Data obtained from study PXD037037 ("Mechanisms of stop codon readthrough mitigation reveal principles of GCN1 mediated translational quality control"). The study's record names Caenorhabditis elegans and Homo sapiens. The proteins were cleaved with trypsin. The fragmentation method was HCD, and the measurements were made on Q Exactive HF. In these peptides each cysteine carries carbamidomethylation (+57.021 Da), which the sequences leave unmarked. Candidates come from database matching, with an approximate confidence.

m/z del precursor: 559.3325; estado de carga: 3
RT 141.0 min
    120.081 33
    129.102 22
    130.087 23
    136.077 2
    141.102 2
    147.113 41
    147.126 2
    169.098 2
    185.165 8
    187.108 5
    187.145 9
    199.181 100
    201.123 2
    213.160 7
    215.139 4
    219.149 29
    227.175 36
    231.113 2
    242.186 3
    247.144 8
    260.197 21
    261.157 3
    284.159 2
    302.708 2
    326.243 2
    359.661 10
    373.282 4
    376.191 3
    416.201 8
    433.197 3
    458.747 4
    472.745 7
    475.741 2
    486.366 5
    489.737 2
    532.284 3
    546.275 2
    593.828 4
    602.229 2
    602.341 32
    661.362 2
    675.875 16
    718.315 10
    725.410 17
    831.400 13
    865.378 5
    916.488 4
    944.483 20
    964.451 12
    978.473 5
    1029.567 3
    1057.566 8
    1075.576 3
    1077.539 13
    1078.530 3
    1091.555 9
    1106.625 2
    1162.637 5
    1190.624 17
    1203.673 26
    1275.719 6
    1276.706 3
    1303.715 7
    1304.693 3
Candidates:
1) LIVFPGERYDILIK, 0.99
Mods: none; Monoisotopic mass: 1674.9709 Da; Error: +2.9 ppm; Bonds covered: 8 of 13; Protein's organism: Caenorhabditis elegans; Precursor neutral mass: 1674.976 Da; Residues whose order the peaks leave open: G6-D10
Interpreted peaks: 147.113 [y1]; 260.197 [y2]; 373.282 [y3]; 187.145 [y3^2]; 486.366 [y4]; 1106.625 [y9]; 1203.673 [y10]; 602.341 [y10^2]; 675.875 [y11^2]; 725.410 [y12^2]; 227.175 [b2]; 326.243 [b3]; 1190.624 [b10]; 1303.715 [b11]; 129.102 [y1-H2O]; 130.087 [y1-NH3]; 242.186 [y2-H2O]; 593.828 [y10-NH3^2]; 199.181 [a2]; 1275.719 [a11]; 185.165 [internal IV-CO]; 213.160 [internal IV]; 219.149 [internal VF-CO]; 247.144 [internal VF]; 718.315 [internal PGERYD]; 120.081 [immonium F]; 136.077 [immonium Y]